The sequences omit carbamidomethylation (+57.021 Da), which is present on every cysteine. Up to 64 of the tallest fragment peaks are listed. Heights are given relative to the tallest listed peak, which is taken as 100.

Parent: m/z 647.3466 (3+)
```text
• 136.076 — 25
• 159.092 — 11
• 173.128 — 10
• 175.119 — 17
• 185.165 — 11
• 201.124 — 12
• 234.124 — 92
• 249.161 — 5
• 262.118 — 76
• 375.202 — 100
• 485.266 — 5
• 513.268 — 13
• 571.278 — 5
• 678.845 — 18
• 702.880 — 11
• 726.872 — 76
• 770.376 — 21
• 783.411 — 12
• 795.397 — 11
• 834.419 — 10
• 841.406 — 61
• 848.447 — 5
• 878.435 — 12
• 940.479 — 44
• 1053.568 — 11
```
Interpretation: NFILPSGSALVAQAHVCR [99%]
Modifications: only the fixed ones | Elemental formula: C85H138N26O24S | Theoretical neutral mass: 1939.0098 Da | Error: +4.2 ppm | Matched intensity: 78% | Backbone bonds with an ion: 9 of 17 | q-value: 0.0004 | Protein: Corrinoid adenosyltransferase (pduO, Q88N66) | Protein positions: 111-128 | Taxon: Pseudomonas putida | Neutral mass: 1939.018 Da | Stretches of unproven order: N1-F2, P5-A9, Q13-A14, H15-C17
Peaks accounted for: 175.12 [y(1)], 234.12 [a(2)], 262.12 [b(2)], 375.20 [b(3)], 513.27 [internal-PSGSAL], 571.28 [y(4)], 726.87 [y(14)^2+], 770.38 [y(6)], 783.41 [y(15)^2+], 841.41 [y(7)], 940.48 [y(8)], 1053.57 [y(9)]

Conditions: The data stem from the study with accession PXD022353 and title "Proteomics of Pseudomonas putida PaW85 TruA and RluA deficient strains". The sample is from Pseudomonas putida KT2440. Sample details: strain: PaW85 (KT2440 isogenic); material: whole cells; genotype: truA deletion; medium: M9 glucose + casamino acids; time: mid-log phase. The proteins had been digested by trypsin. Note that the instrument was LTQ Orbitrap XL.